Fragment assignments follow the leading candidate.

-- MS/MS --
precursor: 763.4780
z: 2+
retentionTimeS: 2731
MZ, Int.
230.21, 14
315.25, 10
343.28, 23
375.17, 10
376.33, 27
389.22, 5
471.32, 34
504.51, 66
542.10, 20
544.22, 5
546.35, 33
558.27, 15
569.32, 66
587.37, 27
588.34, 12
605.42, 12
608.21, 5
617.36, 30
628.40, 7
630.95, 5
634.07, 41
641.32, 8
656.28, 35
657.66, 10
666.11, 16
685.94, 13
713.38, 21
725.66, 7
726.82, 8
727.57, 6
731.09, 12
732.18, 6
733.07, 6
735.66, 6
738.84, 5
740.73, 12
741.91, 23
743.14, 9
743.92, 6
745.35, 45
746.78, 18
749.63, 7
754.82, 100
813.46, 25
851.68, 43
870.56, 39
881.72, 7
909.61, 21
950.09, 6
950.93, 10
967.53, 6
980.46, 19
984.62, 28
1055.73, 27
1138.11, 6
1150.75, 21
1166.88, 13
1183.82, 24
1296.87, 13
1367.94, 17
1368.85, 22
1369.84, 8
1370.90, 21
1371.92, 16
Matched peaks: y1+ +K(tmt) (376.33), y2+ +K(ac) (546.35), y3+ +A (617.36), y5+ +PV (813.46), y6+ +G (870.56), y7+ +N (984.62), y8+ +A (1055.73), y9+ +Q (1183.82), b1+ +(tmt)-L (343.28), b2+ +Q (471.32), b3+ +A (542.10), b4+ +N (656.28), b5+ +G (713.38), b7+ +PV (909.61), b8+ +A (980.46), b9+ +K(ac) (1150.75), y7-NH3+ (967.53), a1+ (315.25), a4+ (628.40), parent-H2O++ (754.82)
Peptide candidates:
  (tmt)-LQANGPVAK(ac)K(tmt), probability 0.99
Elemental formula: C63[13C]8H122N16[15N]2O18; Explained intensity: 44%; Backbone bonds with an ion: 8 of 9; Source protein: Nucleolar and coiled-body phosphoprotein 1 (NOLC1, Q14978); Order not shown by the fragments: P6-V7

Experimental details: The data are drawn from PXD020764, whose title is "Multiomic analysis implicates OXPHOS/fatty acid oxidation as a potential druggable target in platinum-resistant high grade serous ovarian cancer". The biological source of the sample is Homo sapiens. Sample details: material: cells; health: high grade serous ovarian cancer; extract: acetyl-lysine peptide enrichment (acetylome); multiplexed conditions: cell line pairs (platinum-sensitive and resistant), carboplatin 8 h, 24 h or vehicle, plus bridge channel. Proteins were cut into peptides with trypsin. Instrument used: Orbitrap Fusion. Fragmentation used: CID. The fragment scans are low resolution (about ±0.5 m/z).